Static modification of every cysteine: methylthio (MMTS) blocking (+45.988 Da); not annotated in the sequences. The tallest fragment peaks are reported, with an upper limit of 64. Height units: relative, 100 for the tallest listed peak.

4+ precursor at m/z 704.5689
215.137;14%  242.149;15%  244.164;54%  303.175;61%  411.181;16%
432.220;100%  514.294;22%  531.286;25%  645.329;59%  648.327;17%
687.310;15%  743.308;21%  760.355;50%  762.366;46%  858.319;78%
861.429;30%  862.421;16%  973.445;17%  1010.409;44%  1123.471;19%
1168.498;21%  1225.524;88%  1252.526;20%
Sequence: AMHAM(ox)ANDLTIIQHETCLDNVEQR
Conf.: 0.80
Lower-ranked matches: AM(ox)HAMANDLTIIQHETCLDNVEQR (0.05)
The doubt is over which residue is modified.
Measured neutral mass: 2814.246 Da
Peaks accounted for (first sequence): 215.137 (internal LT) | 242.149 (internal IQ) | 303.175 (y2) | 411.181 (b4) | 432.220 (y3) | 531.286 (y4) | 645.329 (y5) | 760.355 (y6) | 858.319 (b8) | 1123.471 (y9) | 1168.498 (b11-NH3) | 1252.526 (y10)

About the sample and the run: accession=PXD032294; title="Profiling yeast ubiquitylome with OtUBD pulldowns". The specimen is from Saccharomyces cerevisiae. Conditions of this sample: material: whole cell lysate, affinity pulldown eluate; medium: YPD; time: mid-exponential phase. Protein cleavage by trypsin. Data were collected on Q Exactive.